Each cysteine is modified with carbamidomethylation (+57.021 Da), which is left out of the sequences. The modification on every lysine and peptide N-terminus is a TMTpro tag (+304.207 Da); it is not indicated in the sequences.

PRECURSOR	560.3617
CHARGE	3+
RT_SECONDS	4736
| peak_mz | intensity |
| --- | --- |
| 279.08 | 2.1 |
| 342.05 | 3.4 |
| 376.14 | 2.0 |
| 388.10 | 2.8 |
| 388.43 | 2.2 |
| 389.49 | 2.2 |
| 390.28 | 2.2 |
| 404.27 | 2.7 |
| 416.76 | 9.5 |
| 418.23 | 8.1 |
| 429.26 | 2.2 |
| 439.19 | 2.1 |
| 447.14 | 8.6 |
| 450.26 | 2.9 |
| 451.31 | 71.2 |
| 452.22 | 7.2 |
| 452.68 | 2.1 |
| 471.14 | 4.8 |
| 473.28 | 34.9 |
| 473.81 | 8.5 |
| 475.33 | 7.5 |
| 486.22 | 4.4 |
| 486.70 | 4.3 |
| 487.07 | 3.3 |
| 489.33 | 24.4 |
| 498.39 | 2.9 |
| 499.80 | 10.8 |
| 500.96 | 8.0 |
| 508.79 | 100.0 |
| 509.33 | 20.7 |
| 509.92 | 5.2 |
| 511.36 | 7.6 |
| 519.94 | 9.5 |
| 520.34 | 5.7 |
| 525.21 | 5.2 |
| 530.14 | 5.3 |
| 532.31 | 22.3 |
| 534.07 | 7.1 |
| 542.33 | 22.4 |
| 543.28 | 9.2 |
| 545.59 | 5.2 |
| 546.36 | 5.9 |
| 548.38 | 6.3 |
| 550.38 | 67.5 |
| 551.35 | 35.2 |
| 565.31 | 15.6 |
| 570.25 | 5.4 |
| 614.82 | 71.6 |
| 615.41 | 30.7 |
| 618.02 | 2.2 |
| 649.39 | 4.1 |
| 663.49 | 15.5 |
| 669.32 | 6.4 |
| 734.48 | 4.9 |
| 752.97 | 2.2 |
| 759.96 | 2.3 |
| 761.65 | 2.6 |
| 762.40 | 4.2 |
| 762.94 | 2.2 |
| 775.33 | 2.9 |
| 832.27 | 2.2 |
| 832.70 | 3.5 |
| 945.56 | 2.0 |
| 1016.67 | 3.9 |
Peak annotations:
  451.31 y1
  550.38 y2
  663.49 y3
  734.48 y4
  376.14 b1
  775.33 b6
  416.76 b7++
  945.56 b8
  473.28 b8++
  1016.67 b9
  508.79 b9++
  565.31 b10++
  614.82 b11++
  532.31 y2-H2O
  499.80 b9-H2O++
  452.22 y1 isotope
Proposed peptide: ATGAGLGLAIVK, probability 99%
PTMs: only the fixed ones
Theoretical neutral mass: 1678.0638 Da
Bond coverage: 7 of 11
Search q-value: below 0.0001
Protein match: histidine kinase (KY5_2127, A0A291Q6M4)
Species: Streptomyces formicae

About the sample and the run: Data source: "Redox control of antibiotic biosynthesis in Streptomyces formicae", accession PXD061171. Organism of origin: Streptomyces formicae. Sample details: material: whole-cell biomass; medium: SFM agar; time: 5 days growth. Protease used: trypsin. The instrument was Orbitrap Eclipse, and the fragmentation method was CID. Fragment masses are of low resolution, good to about 0.5 m/z.